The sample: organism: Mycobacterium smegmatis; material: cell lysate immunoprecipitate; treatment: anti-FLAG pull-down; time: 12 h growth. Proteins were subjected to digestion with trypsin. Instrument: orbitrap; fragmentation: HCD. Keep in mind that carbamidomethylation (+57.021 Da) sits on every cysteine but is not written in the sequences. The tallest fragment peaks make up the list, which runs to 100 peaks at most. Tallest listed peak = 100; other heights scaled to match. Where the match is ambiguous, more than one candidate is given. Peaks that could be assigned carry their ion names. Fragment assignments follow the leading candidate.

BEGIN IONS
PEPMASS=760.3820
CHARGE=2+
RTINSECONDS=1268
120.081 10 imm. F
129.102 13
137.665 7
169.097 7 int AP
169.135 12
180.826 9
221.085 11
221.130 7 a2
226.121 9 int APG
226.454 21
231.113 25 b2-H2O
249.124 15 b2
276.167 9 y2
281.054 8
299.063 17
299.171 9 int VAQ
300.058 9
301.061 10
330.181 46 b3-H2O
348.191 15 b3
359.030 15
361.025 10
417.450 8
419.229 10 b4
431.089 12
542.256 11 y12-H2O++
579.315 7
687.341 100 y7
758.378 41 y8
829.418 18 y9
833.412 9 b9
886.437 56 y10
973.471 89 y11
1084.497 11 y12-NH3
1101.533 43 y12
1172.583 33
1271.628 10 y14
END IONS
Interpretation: FTVAQSGAAPGAGETR [almost certain]
Mods: none; Theoretical neutral mass: 1518.7427 Da; Cleavages seen: 9 of 15; Neutral mass: 1518.749 Da